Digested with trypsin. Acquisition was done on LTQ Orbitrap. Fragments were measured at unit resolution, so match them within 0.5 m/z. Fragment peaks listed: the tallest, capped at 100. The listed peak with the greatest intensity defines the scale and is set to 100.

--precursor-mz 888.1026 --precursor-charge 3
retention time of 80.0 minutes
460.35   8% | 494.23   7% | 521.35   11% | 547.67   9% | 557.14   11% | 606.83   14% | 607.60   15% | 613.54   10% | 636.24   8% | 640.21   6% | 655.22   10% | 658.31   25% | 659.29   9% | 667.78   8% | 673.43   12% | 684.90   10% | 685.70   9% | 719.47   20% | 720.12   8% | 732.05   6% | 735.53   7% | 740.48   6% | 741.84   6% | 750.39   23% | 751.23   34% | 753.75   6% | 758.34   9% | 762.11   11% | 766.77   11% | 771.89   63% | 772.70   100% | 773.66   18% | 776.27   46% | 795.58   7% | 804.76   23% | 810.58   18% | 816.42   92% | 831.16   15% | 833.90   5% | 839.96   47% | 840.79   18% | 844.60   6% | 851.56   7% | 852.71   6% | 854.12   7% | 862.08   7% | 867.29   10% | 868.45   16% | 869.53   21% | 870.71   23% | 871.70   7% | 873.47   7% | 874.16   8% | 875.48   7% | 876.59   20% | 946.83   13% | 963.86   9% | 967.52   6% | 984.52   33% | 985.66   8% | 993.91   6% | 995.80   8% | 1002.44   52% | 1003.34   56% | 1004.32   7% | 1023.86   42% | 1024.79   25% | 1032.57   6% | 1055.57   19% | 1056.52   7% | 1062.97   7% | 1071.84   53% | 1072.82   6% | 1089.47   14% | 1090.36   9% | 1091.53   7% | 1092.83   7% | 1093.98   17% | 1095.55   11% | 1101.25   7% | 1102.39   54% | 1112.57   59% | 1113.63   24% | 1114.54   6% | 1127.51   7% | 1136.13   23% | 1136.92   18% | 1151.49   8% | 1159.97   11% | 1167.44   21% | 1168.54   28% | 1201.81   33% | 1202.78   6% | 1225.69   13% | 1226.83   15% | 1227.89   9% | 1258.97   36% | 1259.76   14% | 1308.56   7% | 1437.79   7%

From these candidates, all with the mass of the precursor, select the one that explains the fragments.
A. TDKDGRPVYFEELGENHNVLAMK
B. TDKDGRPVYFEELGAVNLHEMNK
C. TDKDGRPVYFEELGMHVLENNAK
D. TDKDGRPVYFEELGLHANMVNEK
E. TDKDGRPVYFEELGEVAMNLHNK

Choose B, TDKDGRPVYFEELGAVNLHEMNK.

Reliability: 99%
What each peak is: y4 at 521.35, y5 at 658.31, y8 at 984.52, y9 at 1055.57, y10 at 1112.57, y11 at 1225.69, y11^2 at 613.54, y17^2 at 995.80, y19^2 at 1102.39, y20^2 at 1159.97, b4 at 460.35, b6 at 673.43, b8 at 869.53, b9 at 1032.57, b11 at 1308.56, b12 at 1437.79, b12^2 at 719.47, b13^2 at 776.27, b14^2 at 804.76, b15^2 at 839.96, b18^2 at 1003.34, b19^2 at 1071.84, b20^2 at 1136.13, b21^2 at 1201.81, b22^2 at 1258.97, y5-H2O at 640.21, y7-NH3 at 868.45, y8-NH3 at 967.52, y10-NH3 at 1095.55, b15-H2O^2 at 831.16, b11^2 or b6-H2O at 655.22, b17^2 or y16^2 at 946.83, y5 13C at 659.29, y8 13C at 985.66, y9 13C at 1056.52, y10 13C at 1113.63